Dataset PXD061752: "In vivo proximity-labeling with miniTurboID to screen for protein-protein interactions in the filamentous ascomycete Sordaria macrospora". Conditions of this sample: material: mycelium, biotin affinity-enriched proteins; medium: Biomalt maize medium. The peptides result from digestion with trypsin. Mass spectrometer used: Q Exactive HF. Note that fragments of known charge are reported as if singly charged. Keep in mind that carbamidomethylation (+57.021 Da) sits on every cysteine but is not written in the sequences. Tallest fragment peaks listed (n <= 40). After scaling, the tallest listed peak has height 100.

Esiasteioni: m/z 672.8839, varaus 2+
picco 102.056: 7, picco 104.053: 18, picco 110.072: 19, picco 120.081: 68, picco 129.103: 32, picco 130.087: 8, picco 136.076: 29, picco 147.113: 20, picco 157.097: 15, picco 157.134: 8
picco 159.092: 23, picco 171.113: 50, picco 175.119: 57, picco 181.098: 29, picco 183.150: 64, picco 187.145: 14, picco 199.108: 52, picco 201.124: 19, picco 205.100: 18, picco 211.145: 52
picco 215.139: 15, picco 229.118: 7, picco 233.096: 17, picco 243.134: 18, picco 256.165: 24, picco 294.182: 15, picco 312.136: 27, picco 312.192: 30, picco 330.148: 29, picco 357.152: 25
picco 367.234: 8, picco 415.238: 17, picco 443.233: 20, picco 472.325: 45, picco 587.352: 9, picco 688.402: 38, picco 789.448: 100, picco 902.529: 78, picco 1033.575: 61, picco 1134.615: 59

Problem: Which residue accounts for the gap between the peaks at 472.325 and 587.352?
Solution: The distance between the peaks is 115.027, which fits the residue mass of aspartate (D), 115.027.

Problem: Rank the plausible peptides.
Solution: LPTMLTTDLALR
Match probability: 99%

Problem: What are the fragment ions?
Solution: 175.119 y(1), 472.325 y(4), 587.352 y(5), 688.402 y(6), 789.448 y(7), 902.529 y(8), 1033.575 y(9), 1134.615 y(10), 211.145 b(2), 312.192 b(3), 443.233 b(4), 294.182 b(3)-H2O, 183.150 a(2), 415.238 a(4), 171.113 internal-PT-CO, 181.098 internal-PT-H2O, 187.145 internal-LT-CO, 199.108 internal-PT, 201.124 internal-DL-CO, 205.100 internal-TM-CO, 215.139 internal-LT, 229.118 internal-DL, 233.096 internal-TM, 312.136 internal-PTM-H2O, 330.148 internal-PTM, 104.053 M immonium

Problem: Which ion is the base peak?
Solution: At m/z 789.448 the ion is y(7), which denotes the last 7 residues (TTDLALR), charge 1+.

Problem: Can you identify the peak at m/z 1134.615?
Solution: Assignment for m/z 1134.615: y(10), i.e. the last 10 residues (TMLTTDLALR), charge 1+.

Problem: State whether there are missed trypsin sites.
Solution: Zero.

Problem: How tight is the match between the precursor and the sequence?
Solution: Theoretical m/z = 672.8814, thus error = +3.7 ppm.